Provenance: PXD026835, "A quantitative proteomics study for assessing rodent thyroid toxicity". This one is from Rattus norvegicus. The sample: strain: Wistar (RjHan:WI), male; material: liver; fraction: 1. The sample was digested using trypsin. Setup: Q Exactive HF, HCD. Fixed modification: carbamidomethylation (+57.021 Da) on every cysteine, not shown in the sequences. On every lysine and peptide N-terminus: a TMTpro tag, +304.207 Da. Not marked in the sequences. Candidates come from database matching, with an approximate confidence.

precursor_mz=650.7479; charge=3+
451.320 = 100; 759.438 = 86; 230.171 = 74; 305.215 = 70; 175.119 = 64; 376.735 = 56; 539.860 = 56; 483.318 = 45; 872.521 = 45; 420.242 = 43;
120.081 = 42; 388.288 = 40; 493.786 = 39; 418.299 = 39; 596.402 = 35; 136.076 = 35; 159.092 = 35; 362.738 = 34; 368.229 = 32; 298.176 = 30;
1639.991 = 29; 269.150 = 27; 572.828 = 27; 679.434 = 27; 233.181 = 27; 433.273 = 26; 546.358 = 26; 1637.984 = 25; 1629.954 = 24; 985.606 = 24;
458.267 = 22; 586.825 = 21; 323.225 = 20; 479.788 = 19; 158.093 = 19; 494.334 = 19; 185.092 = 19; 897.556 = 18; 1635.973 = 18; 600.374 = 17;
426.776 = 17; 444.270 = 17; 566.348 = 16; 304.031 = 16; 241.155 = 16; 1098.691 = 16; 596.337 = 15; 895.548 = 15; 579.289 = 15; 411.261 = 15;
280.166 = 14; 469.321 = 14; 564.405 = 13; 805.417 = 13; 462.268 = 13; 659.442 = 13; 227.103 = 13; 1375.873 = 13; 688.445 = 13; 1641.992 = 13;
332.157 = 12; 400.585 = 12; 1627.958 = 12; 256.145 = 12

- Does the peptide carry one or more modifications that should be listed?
  No modification to report.

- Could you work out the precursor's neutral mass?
  Result 1949.222 Da; calc: (m/z − 1.00728) × 3.

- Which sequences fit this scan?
  DKLILPSIISSR - 0.99

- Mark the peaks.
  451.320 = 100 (unassigned); 759.438 = 86 (y7); 230.171 = 74 (unassigned); 305.215 = 70 (cleaved tag); 175.119 = 64 (y1); 376.735 = 56 (unassigned); 539.860 = 56 (b4 2+); 483.318 = 45 (b3 2+); 872.521 = 45 (y8); 420.242 = 43 (b1);
120.081 = 42 (unassigned); 388.288 = 40 (unassigned); 493.786 = 39 (unassigned); 418.299 = 39 (unassigned); 596.402 = 35 (b5 2+); 136.076 = 35 (unassigned); 159.092 = 35 (unassigned); 362.738 = 34 (unassigned); 368.229 = 32 (unassigned); 298.176 = 30 (int(LPS));
1639.991 = 29 (unassigned); 269.150 = 27 (unassigned); 572.828 = 27 (unassigned); 679.434 = 27 (b7-H2O 2+); 233.181 = 27 (unassigned); 433.273 = 26 (unassigned); 546.358 = 26 (unassigned); 1637.984 = 25 (unassigned); 1629.954 = 24 (unassigned); 985.606 = 24 (y9);
458.267 = 22 (unassigned); 586.825 = 21 (unassigned); 323.225 = 20 (unassigned); 479.788 = 19 (unassigned); 158.093 = 19 (y1-NH3); 494.334 = 19 (unassigned); 185.092 = 19 (unassigned); 897.556 = 18 (unassigned); 1635.973 = 18 (unassigned); 600.374 = 17 (unassigned);
426.776 = 17 (b2 2+); 444.270 = 17 (unassigned); 566.348 = 16 (unassigned); 304.031 = 16 (unassigned); 241.155 = 16 (unassigned); 1098.691 = 16 (y10); 596.337 = 15 (unassigned); 895.548 = 15 (unassigned); 579.289 = 15 (unassigned); 411.261 = 15 (int(ILPS));
280.166 = 14 (int(LPS-H2O)); 469.321 = 14 (unassigned); 564.405 = 13 (unassigned); 805.417 = 13 (unassigned); 462.268 = 13 (y4); 659.442 = 13 (unassigned); 227.103 = 13 (unassigned); 1375.873 = 13 (b7); 688.445 = 13 (b7 2+); 1641.992 = 13 (unassigned);
332.157 = 12 (y3-NH3); 400.585 = 12 (unassigned); 1627.958 = 12 (unassigned); 256.145 = 12 (unassigned)